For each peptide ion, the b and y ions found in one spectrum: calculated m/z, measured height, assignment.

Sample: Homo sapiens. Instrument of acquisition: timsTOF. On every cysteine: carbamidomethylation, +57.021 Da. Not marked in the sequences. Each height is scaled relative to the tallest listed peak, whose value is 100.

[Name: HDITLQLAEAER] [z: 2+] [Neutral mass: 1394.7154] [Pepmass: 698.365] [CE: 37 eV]
质荷比;相对强度;归属
253.0931;67.6;b2
366.1772;38.0;b3
375.1987;53.7;y3
467.2249;10.2;b4
504.2412;100.0;y4
580.3090;57.4;b5
708.3675;47.2;b6
816.4210;44.4;y7
821.4516;18.5;b7
892.4887;29.6;b8
929.5051;11.1;y8
1030.5527;66.7;y9
1143.6368;56.5;y10
1258.6638;62.1;y11
$$$$

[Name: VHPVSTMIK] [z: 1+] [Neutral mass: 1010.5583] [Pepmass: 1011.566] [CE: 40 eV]
质荷比;相对强度;归属
391.2374;36.5;y3
433.2558;53.0;b4
579.3171;70.5;y5
752.3760;17.4;b7
775.4382;100.0;y7
865.4600;42.6;b8
$$$$

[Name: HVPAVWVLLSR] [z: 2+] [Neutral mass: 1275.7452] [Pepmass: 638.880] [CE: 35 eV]
质荷比;相对强度;归属
237.1346;65.4;b2
587.3875;36.8;y5
773.4669;76.5;y6
872.5353;22.8;y7
943.5724;23.5;y8
1040.6251;100.0;y9
1139.6935;44.1;y10
$$$$

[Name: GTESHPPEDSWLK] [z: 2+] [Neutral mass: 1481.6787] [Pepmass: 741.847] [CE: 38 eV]
质荷比;相对强度;归属
512.2100;100.0;b5
533.3082;59.1;y4
648.3351;22.7;y5
874.4305;75.4;y7
950.3850;59.1;b9
971.4833;77.3;y8
1037.4170;50.9;b10
1108.5422;45.5;y9
1336.5804;32.7;b12
$$$$

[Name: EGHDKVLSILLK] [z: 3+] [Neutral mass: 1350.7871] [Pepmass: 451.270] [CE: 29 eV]
质荷比;相对强度;归属
373.2809;67.7;y3
390.2060;86.3;b7 2+
457.3259;100.0;y8 2+
490.2640;64.5;b9 2+
567.2521;58.1;b5
573.3970;39.5;y5
583.3688;43.6;y10 2+
666.3206;21.0;b6
779.4046;66.9;b7
979.5208;45.2;b9
$$$$

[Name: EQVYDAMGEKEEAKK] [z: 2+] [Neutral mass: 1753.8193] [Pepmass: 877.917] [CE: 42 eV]
质荷比;相对强度;归属
258.1085;12.1;b2
635.2672;49.4;b5
732.4250;76.9;y6
918.4891;56.1;y8
1049.5295;76.9;y9
1120.5667;100.0;y10
1398.6570;51.7;y12
$$$$